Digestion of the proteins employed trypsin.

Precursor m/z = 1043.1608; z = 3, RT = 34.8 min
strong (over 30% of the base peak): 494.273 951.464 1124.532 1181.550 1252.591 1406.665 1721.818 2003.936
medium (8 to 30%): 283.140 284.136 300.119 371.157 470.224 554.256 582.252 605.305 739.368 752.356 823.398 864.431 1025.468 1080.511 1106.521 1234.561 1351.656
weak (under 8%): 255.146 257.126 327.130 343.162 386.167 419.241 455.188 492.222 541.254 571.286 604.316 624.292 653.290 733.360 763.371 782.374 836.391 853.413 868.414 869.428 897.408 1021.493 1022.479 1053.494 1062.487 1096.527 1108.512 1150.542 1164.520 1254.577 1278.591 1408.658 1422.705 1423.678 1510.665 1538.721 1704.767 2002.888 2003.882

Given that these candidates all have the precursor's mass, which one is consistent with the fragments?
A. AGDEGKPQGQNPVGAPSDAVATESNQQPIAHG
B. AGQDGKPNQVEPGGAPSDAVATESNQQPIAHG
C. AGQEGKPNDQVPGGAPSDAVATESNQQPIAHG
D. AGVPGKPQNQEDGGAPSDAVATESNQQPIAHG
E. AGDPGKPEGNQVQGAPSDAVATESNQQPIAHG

It is C, AGQEGKPNDQVPGGAPSDAVATESNQQPIAHG.

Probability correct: 99%
Interpreted peaks: 257.13 is b_3; 283.14 is int PGGA; 284.14 is y_3; 300.12 is int PSD; 327.13 is int PND; 343.16 is int DQV; 371.16 is int APSD; 386.17 is b_4; 419.24 is int PIAH; 455.19 is int PNDQ; 470.22 is int PSDAV; 494.27 is y_5; 554.26 is b_6-17; 571.29 is b_6; 605.31 is y_6-17; 733.36 is y_7-17; 752.36 is b_16^2; 782.37 is b_8; 864.43 is y_8; 897.41 is b_9; 951.46 is y_9; 1025.47 is b_10; 1062.49 is y_10-18; 1080.51 is y_10; 1106.52 is b_11-18; 1124.53 is b_11; 1164.52 is y_11-17; 1181.55 is y_11; 1234.56 is y_12-18; 1252.59 is y_12; 1278.59 is b_13; 1351.66 is y_13; 1406.67 is b_15; 1422.71 is y_14; 1704.77 is y_17-17; 1721.82 is y_17; 2003.94 is y_21